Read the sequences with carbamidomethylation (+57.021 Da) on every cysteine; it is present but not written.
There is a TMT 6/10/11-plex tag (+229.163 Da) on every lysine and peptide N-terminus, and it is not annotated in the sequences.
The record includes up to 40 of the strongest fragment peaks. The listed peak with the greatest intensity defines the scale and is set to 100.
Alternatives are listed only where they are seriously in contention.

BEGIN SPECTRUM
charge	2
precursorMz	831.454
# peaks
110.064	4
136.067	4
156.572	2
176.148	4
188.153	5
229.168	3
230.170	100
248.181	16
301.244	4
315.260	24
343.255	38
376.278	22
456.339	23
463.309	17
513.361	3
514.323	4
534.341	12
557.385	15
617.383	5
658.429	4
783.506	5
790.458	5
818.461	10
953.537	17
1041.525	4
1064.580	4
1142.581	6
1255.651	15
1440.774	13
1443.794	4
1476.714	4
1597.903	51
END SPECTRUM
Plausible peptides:
- ILTTCYM[Oxidation]ASK	99%
PTMs: oxidation on M7
Elemental formula: C67[13C]8H126N14[15N]2O21S2
Calculated mass: 1660.8934 Da
Bond coverage: 8 of 9
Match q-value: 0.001
Protein: Glutamine-dependent NAD(+) synthetase (NADSYN1, Q6IA69)
Protein positions: 412-421
Order taken from the database: Y6-M7
Peak annotations:
y1: 376.278
y2: 463.309
y3: 534.341
b1: 343.255
b2: 456.339
b3: 557.385
b4: 658.429
b5: 818.461
y4-CH4SO: 617.383
y7-CH4SO: 1041.525
y9-CH4SO: 1255.651
a1: 315.260
tag ion: 230.170

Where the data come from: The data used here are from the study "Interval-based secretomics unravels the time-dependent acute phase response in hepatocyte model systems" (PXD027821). Sample: Homo sapiens. The enzyme used for digestion was trypsin. Data acquired on Q Exactive.